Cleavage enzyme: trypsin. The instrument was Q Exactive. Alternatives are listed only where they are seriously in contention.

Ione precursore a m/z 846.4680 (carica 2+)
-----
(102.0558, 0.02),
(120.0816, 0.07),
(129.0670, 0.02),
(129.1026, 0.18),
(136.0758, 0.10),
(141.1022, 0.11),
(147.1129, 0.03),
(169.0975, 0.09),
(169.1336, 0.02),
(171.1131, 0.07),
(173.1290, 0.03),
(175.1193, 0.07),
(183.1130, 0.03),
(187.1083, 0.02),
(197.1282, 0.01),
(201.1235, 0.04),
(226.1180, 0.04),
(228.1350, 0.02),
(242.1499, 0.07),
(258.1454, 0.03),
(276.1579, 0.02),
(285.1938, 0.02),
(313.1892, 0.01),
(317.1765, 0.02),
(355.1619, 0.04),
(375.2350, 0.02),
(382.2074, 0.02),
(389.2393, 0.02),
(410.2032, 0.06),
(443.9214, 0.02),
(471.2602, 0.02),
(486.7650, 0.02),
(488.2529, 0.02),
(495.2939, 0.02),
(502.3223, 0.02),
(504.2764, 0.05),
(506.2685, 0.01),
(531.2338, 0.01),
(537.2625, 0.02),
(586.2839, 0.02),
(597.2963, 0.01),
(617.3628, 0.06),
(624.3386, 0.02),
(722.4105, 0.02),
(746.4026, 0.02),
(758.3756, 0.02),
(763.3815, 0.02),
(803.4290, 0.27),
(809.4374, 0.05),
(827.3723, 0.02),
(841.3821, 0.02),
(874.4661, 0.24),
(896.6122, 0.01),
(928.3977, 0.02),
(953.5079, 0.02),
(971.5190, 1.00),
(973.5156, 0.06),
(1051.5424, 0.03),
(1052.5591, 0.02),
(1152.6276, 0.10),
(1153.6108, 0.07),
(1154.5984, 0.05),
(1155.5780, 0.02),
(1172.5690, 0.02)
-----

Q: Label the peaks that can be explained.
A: 147.1129 (y1) | 276.1579 (y2) | 389.2393 (y3) | 502.3223 (y4) | 722.4105 (y6) | 809.4374 (y7) | 1152.6276 (y10) | 171.1131 (b2) | 242.1499 (b3) | 313.1892 (b4) | 129.1026 (y1-H2O) | 258.1454 (y2-H2O) | 410.2032 (b5-NH3) | 624.3386 (b7-NH3) | 953.5079 (b10-NH3) | 285.1938 (a4) | 102.0558 (Imm-E) | 136.0758 (Imm-Y)

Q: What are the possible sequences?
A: IGAANLTELSGYLLEK
P(correct): 0.99
Could also be: -
Another precursor seems to contribute: INKDDATSIDVSLSDGYKEFTIPAGELEVTR/4 at m/z 846.68, with 175.1193 (y1) | 228.1350 (b2) | 375.2350 (y3) | 471.2602 (b4) | 504.2764 (y4) | 586.2839 (b5) | 617.3628 (y5) | 746.4026 (y6) | 803.4290 (y7) | 874.4661 (y8) | 971.5190 (y9)